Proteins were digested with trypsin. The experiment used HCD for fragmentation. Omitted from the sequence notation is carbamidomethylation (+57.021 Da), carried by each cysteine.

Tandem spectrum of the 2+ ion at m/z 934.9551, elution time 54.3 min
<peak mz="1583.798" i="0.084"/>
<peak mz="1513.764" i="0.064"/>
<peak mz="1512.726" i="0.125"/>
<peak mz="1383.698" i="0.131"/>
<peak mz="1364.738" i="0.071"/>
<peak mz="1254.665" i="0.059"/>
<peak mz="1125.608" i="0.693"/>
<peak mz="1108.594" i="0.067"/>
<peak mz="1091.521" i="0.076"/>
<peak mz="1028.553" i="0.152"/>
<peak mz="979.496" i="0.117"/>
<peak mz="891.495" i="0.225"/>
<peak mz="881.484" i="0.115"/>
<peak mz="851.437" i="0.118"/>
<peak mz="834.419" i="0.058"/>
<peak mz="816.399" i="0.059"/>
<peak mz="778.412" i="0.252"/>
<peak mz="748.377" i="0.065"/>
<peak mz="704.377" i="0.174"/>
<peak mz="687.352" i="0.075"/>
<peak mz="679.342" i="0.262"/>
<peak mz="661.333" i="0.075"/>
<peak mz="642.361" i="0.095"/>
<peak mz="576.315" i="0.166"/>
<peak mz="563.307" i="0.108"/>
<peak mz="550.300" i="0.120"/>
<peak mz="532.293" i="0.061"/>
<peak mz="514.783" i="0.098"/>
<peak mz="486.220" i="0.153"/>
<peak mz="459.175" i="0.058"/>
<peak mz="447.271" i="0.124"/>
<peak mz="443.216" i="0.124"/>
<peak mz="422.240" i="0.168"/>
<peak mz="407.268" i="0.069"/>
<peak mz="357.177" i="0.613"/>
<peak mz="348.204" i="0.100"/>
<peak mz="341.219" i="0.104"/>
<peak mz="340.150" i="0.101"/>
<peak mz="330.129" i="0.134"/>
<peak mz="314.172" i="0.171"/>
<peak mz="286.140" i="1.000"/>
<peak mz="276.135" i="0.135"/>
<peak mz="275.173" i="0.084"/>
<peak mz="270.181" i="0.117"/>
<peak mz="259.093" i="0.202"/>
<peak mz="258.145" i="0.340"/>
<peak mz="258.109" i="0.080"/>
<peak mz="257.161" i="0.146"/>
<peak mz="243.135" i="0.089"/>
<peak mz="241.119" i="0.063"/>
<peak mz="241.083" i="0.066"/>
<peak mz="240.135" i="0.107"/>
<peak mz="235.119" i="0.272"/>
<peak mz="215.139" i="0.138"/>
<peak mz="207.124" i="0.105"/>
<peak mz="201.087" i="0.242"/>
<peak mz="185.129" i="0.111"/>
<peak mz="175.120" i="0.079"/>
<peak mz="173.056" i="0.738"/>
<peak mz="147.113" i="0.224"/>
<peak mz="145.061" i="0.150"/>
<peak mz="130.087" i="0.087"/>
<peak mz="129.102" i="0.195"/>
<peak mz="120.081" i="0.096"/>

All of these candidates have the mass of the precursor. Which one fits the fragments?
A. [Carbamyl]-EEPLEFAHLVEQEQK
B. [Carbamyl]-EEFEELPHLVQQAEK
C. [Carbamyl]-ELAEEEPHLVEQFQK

C
b and y ions matched to peaks: 4 for A, 2 for B and 17 for C.

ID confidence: 99%
Assignments: 147.11 y1 +K | 275.17 y2 +Q | 422.24 y3 +F | 550.30 y4 +Q | 679.34 y5 +E | 778.41 y6 +V | 891.50 y7 +L | 1028.55 y8 +H | 514.78 y8²⁺ | 1125.61 y9 +P | 563.31 y9²⁺ | 1383.70 y11 +EE | 1512.73 y12 +E | 173.06 b1 +[Carbamyl]-E | 286.14 b2 +L | 357.18 b3 +A | 486.22 b4 +E | 129.10 y1-H2O | 130.09 y1-NH3 | 257.16 y2-H2O | 532.29 y4-H2O | 661.33 y5-H2O | 145.06 a1 | 258.15 a2 | 185.13 internal LA | 201.09 internal AE | 207.12 internal PH-CO | 235.12 internal PH | 241.08 internal EE-H2O | 258.11 internal EQ | 259.09 internal EE | 276.14 internal QF | 314.17 internal LAE | 330.13 internal AEE | 348.20 internal PHL | 443.22 internal LAEE | 447.27 internal PHLV | 459.18 internal AEEE | 576.32 internal PHLVE | 704.38 internal PHLVEQ | 120.08 immonium F